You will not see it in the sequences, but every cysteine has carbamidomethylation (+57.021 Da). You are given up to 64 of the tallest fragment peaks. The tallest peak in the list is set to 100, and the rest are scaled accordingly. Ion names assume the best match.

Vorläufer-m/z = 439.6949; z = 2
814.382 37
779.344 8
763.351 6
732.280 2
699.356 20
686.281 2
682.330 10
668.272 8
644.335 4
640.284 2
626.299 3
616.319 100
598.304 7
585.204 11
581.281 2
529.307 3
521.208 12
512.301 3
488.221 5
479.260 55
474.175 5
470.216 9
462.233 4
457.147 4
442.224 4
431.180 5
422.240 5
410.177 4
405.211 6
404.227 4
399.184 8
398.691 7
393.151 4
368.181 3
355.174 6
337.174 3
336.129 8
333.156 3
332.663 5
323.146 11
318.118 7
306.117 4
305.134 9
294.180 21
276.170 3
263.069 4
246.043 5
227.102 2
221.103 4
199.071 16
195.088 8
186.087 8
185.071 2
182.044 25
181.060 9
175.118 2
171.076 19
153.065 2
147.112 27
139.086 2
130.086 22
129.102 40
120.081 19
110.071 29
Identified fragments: 147.11 (y1) | 294.18 (y2) | 422.24 (y3) | 479.26 (y4) | 616.32 (y5) | 763.35 (y6) | 263.07 (b2) | 457.15 (b4) | 585.20 (b5) | 732.28 (b6) | 129.10 (y1-18) | 130.09 (y1-17) | 276.17 (y2-18) | 404.23 (y3-18) | 405.21 (y3-17) | 462.23 (y4-17) | 699.36 (y6-64) | 199.07 (b2-64) | 336.13 (b3-64) | 393.15 (b4-64) | 521.21 (b5-64) | 431.18 (prec-17^2) | 186.09 (int GQ) | 195.09 (int HG) | 323.15 (int HGQ) | 333.16 (int GQF) | 470.22 (int HGQF) | 110.07 (imm. H) | 120.08 (imm. F)
Putative peptide: DM(ox)HGQFK
Estimated probability: 99%
Mods: oxidation on M2
Calculated mass: 877.3752 Da
Error: +0.0 ppm
Cleavages seen: 6 of 6
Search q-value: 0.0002

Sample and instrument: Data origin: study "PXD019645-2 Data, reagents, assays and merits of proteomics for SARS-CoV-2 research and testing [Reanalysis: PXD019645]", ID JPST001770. The study provides deep-scale proteomes of cell lines used in SARS-CoV-2 research (Calu-3, Caco-2, ACE2-transfected A549 and Vero E6) and follows proteome changes in Vero E6 cells on viral infection. It also builds spectral libraries for DIA and PRM assays of SARS-CoV-2 proteins. Proteins were digested with trypsin. Spectra from Orbitrap Fusion Lumos.